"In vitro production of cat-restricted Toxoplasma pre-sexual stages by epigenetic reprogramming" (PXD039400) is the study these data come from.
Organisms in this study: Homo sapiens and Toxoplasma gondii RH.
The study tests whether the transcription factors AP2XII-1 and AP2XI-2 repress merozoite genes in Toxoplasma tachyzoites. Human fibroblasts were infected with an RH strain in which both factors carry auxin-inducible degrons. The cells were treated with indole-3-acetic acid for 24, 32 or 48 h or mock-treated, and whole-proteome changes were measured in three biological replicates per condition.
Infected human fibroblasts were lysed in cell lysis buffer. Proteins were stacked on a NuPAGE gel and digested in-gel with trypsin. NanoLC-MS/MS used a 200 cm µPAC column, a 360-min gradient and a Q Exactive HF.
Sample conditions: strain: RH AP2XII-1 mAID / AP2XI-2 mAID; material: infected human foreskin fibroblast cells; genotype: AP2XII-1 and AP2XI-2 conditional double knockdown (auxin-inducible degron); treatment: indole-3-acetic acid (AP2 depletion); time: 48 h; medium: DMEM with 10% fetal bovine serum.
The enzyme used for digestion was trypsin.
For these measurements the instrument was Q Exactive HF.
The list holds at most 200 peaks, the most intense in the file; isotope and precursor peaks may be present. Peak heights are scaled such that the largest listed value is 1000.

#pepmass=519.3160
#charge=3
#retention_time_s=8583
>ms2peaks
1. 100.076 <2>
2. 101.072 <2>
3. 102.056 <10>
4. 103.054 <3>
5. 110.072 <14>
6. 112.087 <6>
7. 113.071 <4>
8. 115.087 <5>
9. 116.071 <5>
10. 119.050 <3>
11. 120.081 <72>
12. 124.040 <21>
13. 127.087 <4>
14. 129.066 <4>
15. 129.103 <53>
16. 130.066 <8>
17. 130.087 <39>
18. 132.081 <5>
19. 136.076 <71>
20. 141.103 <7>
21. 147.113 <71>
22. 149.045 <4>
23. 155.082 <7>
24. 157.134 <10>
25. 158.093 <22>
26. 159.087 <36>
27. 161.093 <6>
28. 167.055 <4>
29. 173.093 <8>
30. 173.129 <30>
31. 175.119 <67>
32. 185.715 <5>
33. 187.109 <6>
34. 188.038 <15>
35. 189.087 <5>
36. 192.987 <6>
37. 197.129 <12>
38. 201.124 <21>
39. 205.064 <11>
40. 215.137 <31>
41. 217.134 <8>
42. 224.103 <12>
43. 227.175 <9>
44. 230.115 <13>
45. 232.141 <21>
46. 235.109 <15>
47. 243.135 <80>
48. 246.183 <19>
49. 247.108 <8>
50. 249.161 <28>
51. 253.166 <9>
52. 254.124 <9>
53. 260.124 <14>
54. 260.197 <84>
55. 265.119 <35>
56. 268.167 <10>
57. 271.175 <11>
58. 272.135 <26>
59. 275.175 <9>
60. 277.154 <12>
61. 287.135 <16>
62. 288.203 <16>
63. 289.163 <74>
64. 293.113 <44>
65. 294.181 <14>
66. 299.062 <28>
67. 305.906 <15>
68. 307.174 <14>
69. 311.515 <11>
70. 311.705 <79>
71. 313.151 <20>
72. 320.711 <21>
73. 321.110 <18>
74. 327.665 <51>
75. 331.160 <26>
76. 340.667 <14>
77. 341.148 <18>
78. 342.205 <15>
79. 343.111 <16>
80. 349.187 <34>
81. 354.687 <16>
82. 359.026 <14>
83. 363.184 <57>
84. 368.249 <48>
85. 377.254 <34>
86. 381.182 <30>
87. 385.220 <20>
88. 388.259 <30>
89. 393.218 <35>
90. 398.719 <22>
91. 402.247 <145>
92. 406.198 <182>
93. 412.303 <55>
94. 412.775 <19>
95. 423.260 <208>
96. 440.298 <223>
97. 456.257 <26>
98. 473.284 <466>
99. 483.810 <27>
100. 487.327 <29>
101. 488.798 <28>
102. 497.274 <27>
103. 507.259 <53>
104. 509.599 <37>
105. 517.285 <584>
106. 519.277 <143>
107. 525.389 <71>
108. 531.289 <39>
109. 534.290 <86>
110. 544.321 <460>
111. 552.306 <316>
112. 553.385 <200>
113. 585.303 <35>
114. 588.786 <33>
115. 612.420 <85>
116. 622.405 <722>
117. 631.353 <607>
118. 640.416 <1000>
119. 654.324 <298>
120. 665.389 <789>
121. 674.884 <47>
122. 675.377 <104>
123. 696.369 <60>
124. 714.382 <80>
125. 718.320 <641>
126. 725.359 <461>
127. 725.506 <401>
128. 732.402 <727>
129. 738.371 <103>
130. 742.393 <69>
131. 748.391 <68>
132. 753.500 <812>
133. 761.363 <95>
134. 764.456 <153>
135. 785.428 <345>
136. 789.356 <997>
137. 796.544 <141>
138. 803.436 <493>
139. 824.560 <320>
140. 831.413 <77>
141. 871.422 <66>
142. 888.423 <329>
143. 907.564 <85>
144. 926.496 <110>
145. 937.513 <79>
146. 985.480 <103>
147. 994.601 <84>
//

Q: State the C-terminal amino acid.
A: R (arginine).

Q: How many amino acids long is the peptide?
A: Peptide length = 16 residues.

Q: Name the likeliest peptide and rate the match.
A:
* RAVILSLATSAAIGGR (confident, 99%)

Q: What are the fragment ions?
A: 112.087 (immonium R-NH3), 155.082 (int(AT-H2O)), 158.093 (y1-NH3+), 161.093 (int(TS-CO)), 173.093 (int(AT)), 173.129 (int(LS-CO)), 175.119 (y1+), 189.087 (int(TS)), 201.124 (int(LS)), 227.175 (int(IL)), 230.115 (int(SAA)), 232.141 (y2+), 260.124 (int(ATS)), 272.135 (y3-NH3+), 289.163 (y3+), 307.174 (y7-H2O++), 311.705 (b6-H2O++), 320.711 (b6++), 331.160 (int(ATSA)), 368.249 (b7-H2O++), 377.254 (b7++), 385.220 (y4-NH3+), 393.218 (y9-H2O++), 402.247 (y4+), 412.303 (a4+), 412.775 (b8++), 440.298 (b4+), 456.257 (y5-NH3+), 473.284 (y5+), 525.389 (a5+), 544.321 (y6+), 553.385 (b5+), 612.420 (a6+), 622.405 (b6-H2O+), 631.353 (y7+), 640.416 (b6+), 725.506 (a7+), 732.402 (y8+), 753.500 (b7+), 785.428 (y9-H2O+), 803.436 (y9+), 994.601 (b10-H2O+)
Further peaks fit a co-eluting peptide: GM[Oxidation]LREDAVLEYLK (3+, m/z 518.27): 147.113 (y1+), 205.064 (b2+), 260.197 (y2+), 423.260 (y3+), 552.306 (y4+), 665.389 (y5+), 718.320 (b6+), 764.456 (y6+), 789.356 (b7+), 888.423 (b8+)